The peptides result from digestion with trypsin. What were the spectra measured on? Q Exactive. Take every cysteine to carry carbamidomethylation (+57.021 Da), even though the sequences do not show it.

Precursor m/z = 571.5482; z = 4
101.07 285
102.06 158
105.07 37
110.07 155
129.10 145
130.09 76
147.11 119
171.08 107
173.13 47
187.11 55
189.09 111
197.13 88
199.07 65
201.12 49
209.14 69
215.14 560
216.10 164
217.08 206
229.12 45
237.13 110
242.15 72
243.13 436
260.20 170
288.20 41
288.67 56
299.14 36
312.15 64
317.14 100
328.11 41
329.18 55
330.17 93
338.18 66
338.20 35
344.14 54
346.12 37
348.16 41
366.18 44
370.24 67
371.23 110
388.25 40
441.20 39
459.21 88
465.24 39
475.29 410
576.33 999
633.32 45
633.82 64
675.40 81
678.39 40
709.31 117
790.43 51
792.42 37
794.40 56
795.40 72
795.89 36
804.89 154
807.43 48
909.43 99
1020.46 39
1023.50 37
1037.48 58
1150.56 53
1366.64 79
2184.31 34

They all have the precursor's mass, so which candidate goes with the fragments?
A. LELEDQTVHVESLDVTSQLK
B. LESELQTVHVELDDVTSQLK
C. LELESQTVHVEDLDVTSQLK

Answer: B (LESELQTVHVELDDVTSQLK). A count of matched b and y ions gives 11 for A, 15 for B and 13 for C.

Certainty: almost certain
What each peak is: Imm-Q (101.07), Imm-E (102.06), Imm-H (110.07), y1-H2O (129.10), y1-NH3 (130.09), y1 (147.11), internal TS-H2O (171.08), internal TV-CO (173.13), internal TS (189.09), internal ES-H2O (199.07), internal TV (201.12), internal VH-CO (209.14), a2 (215.14), internal SQ (216.10), internal ES (217.08), internal VE (229.12), internal VH (237.13), internal LQ (242.15), b2 (243.13), y2 (260.20), y5^2 (288.67), internal TSQ-H2O (299.14), b3-H2O (312.15), internal TSQ (317.14), internal ESE-H2O (328.11), internal QTV (329.18), b3 (330.17), internal TVH (338.18), y6^2 (338.20), internal LDD (344.14), internal ESE (346.12), internal HVE-H2O (348.16), internal HVE (366.18), y3-H2O (370.24), y3-NH3 (371.23), y3 (388.25), b4-H2O (441.20), b4 (459.21), internal VHVE (465.24), y4 (475.29), y5 (576.33), b11^2 (633.32), b11^2 M+1 (633.82), y6 (675.40), y7 (790.43), y14^2 (792.42), b14-H2O^2 (795.89), b14^2 (804.89)